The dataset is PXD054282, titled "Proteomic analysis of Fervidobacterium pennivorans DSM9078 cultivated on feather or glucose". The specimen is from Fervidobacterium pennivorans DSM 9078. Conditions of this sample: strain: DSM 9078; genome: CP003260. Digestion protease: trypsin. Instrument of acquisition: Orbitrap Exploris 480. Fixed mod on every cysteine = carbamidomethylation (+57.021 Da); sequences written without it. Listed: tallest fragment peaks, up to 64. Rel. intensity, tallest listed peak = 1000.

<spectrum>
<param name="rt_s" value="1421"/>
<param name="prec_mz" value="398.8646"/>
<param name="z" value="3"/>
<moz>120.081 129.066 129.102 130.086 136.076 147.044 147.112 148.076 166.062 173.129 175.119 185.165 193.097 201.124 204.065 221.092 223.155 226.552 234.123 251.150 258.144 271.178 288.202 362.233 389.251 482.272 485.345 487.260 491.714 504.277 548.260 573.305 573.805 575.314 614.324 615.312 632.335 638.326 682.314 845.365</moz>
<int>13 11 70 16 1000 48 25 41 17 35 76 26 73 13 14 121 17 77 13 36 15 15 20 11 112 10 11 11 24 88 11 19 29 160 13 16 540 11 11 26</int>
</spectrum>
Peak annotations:
- y1, 147.112
- y6, 845.365
- y7++, 491.714
- y8++, 548.260
- y1-H2O, 129.102
- y1-NH3, 130.086
- y2-NH3, 258.144
- a2, 185.165
- immonium Y, 136.076
Best match: VLHYDEYQK
Posterior probability: 99%
Alternatives: -
Modified residues: none
Elemental formula: C55H79N13O17
Precursor mass error: +0.2 ppm
Bond coverage: 4 of 8
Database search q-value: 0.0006
Species: Fervidobacterium pennivorans
Order taken from the database: Y4-Q8
Probably co-isolated: YGADTLR, charge 2, m/z 398.20; its peaks: y1 175.119, b2 221.092, y2 288.202, y3 389.251, y4 504.277, y5 575.314, y6 632.335